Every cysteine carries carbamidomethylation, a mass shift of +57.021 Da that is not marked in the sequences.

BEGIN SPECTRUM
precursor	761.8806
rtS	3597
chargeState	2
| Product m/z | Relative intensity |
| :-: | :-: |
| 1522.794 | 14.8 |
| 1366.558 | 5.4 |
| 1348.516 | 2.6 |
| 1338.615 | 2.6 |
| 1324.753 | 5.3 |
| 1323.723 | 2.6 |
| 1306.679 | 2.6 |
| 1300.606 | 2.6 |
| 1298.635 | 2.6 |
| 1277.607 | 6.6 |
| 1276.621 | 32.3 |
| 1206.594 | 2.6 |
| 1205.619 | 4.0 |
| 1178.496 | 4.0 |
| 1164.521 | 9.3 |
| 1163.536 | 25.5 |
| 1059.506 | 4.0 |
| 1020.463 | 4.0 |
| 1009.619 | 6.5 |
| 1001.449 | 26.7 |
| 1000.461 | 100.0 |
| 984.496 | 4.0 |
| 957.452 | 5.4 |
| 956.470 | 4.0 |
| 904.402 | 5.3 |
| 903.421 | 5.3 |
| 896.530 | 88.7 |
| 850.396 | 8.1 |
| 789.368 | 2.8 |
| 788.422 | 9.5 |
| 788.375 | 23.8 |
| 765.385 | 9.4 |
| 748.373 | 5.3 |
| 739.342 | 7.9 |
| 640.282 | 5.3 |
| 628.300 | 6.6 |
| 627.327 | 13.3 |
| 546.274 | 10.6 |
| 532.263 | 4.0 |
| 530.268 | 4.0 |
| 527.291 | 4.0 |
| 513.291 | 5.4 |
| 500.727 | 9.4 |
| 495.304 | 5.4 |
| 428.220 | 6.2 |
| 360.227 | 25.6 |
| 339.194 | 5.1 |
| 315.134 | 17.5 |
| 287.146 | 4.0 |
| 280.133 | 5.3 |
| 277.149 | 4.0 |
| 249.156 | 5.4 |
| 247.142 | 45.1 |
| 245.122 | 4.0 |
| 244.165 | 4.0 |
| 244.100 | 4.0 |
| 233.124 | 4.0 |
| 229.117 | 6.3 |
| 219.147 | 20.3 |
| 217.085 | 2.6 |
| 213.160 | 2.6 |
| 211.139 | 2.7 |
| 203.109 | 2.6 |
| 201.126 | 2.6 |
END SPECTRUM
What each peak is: 546.274 = y4; 788.375 = y6 +QN; 903.421 = y7 +D; 1000.461 = y8 +P; 500.727 = y8++; 1163.536 = y9 +Y; 1276.621 = y10 +L; 247.142 = b2 +FV; 360.227 = b3 +L; 219.147 = a2; 213.160 = internal-VL
Proposed peptides:
  FVLYPDQNGQWR	0.99
Formula: C71H99N19O19
Monoisotopic mass: 1521.7365 Da
Precursor mass error: +6.7 ppm
Backbone bonds with an ion: 6 of 11
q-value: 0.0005
Measured neutral mass: 1521.747 Da

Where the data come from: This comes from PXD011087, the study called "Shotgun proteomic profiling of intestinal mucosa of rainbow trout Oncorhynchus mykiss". Material from Oncorhynchus mykiss was analysed. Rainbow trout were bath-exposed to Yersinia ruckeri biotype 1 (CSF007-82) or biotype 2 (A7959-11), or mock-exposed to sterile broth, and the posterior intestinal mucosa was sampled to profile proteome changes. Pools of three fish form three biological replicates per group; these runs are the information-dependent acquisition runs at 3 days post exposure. The sample: material: posterior intestinal mucosa; treatment: Yersinia ruckeri biotype 2 (A7959-11) bath exposure; time: 3 days post exposure; extract: FASP tryptic digest. The peptides result from digestion with trypsin. Spectra from TripleTOF 5600.